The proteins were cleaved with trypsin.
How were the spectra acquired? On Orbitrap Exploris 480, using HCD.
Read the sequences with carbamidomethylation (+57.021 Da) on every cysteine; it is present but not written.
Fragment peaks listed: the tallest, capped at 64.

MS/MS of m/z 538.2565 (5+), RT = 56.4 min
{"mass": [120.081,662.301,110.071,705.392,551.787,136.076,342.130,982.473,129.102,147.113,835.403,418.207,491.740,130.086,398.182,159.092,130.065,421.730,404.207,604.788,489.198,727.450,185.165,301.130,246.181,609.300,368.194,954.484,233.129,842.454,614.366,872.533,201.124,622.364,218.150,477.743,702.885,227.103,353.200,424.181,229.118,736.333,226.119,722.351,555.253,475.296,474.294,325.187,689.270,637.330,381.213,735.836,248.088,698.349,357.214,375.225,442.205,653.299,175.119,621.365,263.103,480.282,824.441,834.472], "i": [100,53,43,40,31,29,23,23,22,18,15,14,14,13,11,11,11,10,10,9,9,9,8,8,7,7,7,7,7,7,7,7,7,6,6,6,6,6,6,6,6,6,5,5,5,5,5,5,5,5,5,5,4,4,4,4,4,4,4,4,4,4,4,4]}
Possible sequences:
1. VDRPETHFPEDFDPYHPQVYAK (99%)
PTMs: none | Formula: C124H171N31O37 | Mass error: +0.3 ppm | Bond coverage: 13 of 21
Explained peaks: 120.081 = F immonium, 662.301 = b11++, 110.071 = H immonium, 705.392 = y6, 551.787 = y9++, 136.076 = Y immonium, 342.130 = internal PED, 982.473 = b8, 129.102 = y1-H2O, 147.113 = y1, 835.403 = b7, 418.207 = b7++, 491.740 = b8++, 130.086 = y1-NH3, 398.182 = internal PYH, 421.730 = y7++, 604.788 = b10++, 489.198 = internal FPED, 301.130 = internal YH, 609.300 = y10++, 368.194 = y9+++, 954.484 = a8, 842.454 = y7, 201.124 = y2-NH3, 218.150 = y2, 227.103 = internal PE, 353.200 = y6++, 736.333 = b12++ isotope, 226.119 = b4-NH3++, 325.187 = internal PQV, 381.213 = y3, 735.836 = b12++, 698.349 = b6, 653.299 = b11-H2O++, 263.103 = internal DF, 480.282 = y4